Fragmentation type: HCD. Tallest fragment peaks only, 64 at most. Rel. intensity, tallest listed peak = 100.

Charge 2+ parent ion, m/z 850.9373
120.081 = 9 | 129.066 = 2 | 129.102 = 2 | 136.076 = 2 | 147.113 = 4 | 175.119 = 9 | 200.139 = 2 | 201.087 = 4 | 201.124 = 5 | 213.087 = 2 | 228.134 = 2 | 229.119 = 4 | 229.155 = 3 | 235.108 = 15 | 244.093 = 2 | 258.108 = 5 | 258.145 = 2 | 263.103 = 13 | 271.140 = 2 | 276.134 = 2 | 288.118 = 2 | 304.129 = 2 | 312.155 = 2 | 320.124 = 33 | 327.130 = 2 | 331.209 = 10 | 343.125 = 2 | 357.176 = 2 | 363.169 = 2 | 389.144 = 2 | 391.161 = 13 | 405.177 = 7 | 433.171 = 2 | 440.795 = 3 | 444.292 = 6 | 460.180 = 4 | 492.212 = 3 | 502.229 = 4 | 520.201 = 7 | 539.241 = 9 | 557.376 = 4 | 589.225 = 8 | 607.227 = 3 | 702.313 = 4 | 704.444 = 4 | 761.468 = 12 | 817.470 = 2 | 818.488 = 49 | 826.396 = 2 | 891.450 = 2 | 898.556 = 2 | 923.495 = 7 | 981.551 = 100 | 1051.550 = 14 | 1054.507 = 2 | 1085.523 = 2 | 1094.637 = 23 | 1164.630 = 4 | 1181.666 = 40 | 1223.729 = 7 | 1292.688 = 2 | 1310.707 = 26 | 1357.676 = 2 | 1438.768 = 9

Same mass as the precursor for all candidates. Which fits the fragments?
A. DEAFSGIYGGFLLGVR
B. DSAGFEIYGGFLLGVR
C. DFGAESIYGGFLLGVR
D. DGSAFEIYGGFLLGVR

It's C: DFGAESIYGGFLLGVR. b and y ion matches: 10 for A, 10 for B, 16 for C and 10 for D.

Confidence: 99%
Annotation: 175.119 y1 +R, 331.209 y3 +GV, 444.292 y4 +L, 557.376 y5 +L, 704.444 y6 +F, 761.468 y7 +G, 818.488 y8 +G, 981.551 y9 +Y, 1094.637 y10 +I, 1181.666 y11 +S, 1310.707 y12 +E, 1438.768 y14 +GA, 263.103 b2 +DF, 320.124 b3 +G, 391.161 b4 +A, 520.201 b5 +E, 1164.630 y11-NH3, 1292.688 y12-H2O, 589.225 b6-H2O, 702.313 b7-H2O, 235.108 a2, 363.169 a4, 492.212 a5, 129.066 int. GA, 201.087 int. AE, 201.124 int. SI, 258.108 int. GAE, 276.134 int. FGA, 288.118 int. AES, 405.177 int. FGAE, 120.081 immonium F, 136.076 immonium Y